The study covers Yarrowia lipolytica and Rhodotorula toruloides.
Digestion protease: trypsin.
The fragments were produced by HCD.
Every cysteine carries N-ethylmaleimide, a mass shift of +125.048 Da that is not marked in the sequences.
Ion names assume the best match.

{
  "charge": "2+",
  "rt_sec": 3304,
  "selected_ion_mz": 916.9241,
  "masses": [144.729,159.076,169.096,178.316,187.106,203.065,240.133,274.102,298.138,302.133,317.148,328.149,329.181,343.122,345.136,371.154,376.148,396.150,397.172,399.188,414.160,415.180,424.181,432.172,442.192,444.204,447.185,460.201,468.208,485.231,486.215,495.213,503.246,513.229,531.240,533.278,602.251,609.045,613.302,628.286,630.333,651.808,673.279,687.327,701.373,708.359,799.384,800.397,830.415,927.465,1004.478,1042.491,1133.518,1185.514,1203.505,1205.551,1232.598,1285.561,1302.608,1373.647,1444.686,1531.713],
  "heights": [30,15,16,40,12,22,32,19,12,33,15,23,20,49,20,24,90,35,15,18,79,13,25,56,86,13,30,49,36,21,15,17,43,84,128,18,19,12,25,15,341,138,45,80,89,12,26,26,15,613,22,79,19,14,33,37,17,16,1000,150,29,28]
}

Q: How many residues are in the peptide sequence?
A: It contains 17 residues.

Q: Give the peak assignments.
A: 533.278: y4 | 630.333: y5 +P | 701.373: y6 +A | 830.415: y7 +E | 927.465: y8 +P | 1042.491: y9 +D | 1205.551: y10 +Y | 1302.608: y11 +P | 651.808: y11(2+) | 1373.647: y12 +A | 687.327: y12(2+) | 1444.686: y13 +A | 1531.713: y14 +S | 203.065: b2 +SD | 302.133: b3 +V | 460.201: b5 +SA | 531.240: b6 +A | 628.286: b7 +P | 1203.505: b12 | 613.302: y5-NH3 | 1285.561: y11-NH3 | 371.154: b4-H2O | 442.192: b5-H2O | 513.229: b6-H2O | 1185.514: b12-H2O | 503.246: a6 | 159.076: int SA | 169.096: int AP | 187.106: int VS | 240.133: int AAP | 298.138: int PEA | 329.181: int VSAA | 376.148: int PYD | 447.185: int APYD | 673.279: int PYDPEA

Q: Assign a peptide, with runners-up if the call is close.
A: SDVSAAPYDPEAPPFNR (99%)

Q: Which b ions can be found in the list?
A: b2, b3, b5, b6, b7 and b12.

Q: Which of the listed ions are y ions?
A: y4, y5, y6, y7, y8, y9, y10, y11, y12, y13 and y14.